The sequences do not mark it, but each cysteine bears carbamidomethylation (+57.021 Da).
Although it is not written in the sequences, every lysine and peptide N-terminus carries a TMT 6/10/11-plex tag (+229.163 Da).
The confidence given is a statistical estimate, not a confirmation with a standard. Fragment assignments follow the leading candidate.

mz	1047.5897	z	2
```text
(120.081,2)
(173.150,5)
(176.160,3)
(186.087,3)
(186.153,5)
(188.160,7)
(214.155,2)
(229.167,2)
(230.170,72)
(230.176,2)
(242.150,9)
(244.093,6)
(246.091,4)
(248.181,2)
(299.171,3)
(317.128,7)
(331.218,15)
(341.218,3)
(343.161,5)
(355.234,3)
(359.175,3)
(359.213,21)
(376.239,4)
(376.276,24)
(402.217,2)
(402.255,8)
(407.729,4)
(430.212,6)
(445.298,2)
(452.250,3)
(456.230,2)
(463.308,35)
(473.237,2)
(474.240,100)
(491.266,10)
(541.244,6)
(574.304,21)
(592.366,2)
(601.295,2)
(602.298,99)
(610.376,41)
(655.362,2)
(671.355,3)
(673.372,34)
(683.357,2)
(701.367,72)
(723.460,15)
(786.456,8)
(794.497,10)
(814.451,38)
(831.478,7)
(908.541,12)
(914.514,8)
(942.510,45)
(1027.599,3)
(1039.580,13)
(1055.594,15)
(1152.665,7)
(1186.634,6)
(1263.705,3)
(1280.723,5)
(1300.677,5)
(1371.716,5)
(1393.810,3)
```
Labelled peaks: imm(F) at 120.081, internal NA at 186.087, internal IQ-CO at 214.155, whole tag at 230.170, internal IQ at 242.150, internal DQ at 244.093, internal MN at 246.091, internal NAI at 299.171, internal MNA at 317.128, a(1) at 331.218, internal QVI at 341.218, internal DQV at 343.161, internal IQL at 355.234, internal LMN at 359.175, b(1) at 359.213, y(1) at 376.276, internal LMNA at 430.212, y(2)-H2O at 445.298, b(2)-H2O at 456.230, y(2) at 463.308, b(2) at 474.240, a(3) at 574.304, y(3)-H2O at 592.366, b(3) at 602.298, y(3) at 610.376, a(4) at 673.372, b(4)-H2O at 683.357, b(4) at 701.367, y(4) at 723.460, a(5) at 786.456, y(5) at 794.497, b(5) at 814.451, y(6) at 908.541, a(6) at 914.514, b(6) at 942.510, a(7) at 1027.599, y(7) at 1039.580, b(7) at 1055.594, y(8) at 1152.665, b(8) at 1186.634, y(9)-NH3 at 1263.705, y(9) at 1280.723, b(9) at 1300.677, b(10) at 1371.716, y(10) at 1393.810
Peptide call: EDQVIQLMNAIFSK
Reliability: confident, 99%
Mods: only the fixed ones; Theoretical neutral mass: 2093.1597 Da; Mass error: +2.5 ppm; Share of listed intensity explained: 91%; Cleavages seen: 13 of 13; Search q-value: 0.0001; Neutral mass: 2093.165 Da

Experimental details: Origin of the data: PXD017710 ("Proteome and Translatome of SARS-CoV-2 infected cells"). The sample under study is from Homo sapiens. Sample details: run type: fraction series; material: cells; fraction: 8. The proteins were cleaved with trypsin. The fragmentation method was HCD, and the measurements were made on Q Exactive HF.